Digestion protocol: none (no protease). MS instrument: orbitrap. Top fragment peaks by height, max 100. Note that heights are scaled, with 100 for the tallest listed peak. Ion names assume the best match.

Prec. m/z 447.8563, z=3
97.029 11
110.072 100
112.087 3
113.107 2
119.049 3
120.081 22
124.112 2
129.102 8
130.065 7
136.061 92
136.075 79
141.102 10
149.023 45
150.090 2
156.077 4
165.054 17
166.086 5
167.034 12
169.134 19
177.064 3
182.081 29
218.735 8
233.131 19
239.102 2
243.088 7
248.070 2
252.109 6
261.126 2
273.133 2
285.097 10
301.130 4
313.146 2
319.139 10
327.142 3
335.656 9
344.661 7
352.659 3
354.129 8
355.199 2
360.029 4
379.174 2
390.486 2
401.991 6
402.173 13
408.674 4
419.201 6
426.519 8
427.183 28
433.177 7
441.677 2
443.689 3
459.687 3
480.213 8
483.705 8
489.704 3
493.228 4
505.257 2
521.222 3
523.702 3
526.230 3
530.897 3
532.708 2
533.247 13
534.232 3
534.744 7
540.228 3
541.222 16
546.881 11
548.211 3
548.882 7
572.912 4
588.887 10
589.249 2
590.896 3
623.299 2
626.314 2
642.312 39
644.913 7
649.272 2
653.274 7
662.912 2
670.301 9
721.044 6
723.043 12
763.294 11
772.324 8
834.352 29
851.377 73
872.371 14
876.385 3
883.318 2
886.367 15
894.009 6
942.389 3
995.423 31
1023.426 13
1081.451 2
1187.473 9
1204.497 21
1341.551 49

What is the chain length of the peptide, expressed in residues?
10 residues long.

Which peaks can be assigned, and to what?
{"y1 +Y": 182.081, "y2 +H": 319.139, "y3 +N": 433.177, "y4 +D": 548.211, "y5^2 +R": 352.659, "y6 +F": 851.377, "y7^2 +D": 483.705, "y8^2 +D": 541.222, "b2 +M(+15.99)L": 261.126, "b8": 1023.426, "y2-H2O": 301.130, "y6-NH3": 834.352, "y8-NH3^2": 532.708, "y9-NH3^2": 589.249, "b4-CH4SO": 427.183, "a2": 233.131, "a8": 995.423, "prec-CH4SO^3": 426.519, "prec": 1341.551, "internal DFR": 419.201, "internal FRDN": 533.247, "internal DDFR": 534.232, "immonium H": 110.072, "immonium R-NH3": 112.087, "immonium F": 120.081, "immonium Y": 136.075}

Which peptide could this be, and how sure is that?
M(+15.99)LDDFRDNHY
Posterior probability: 99%
Other contenders: -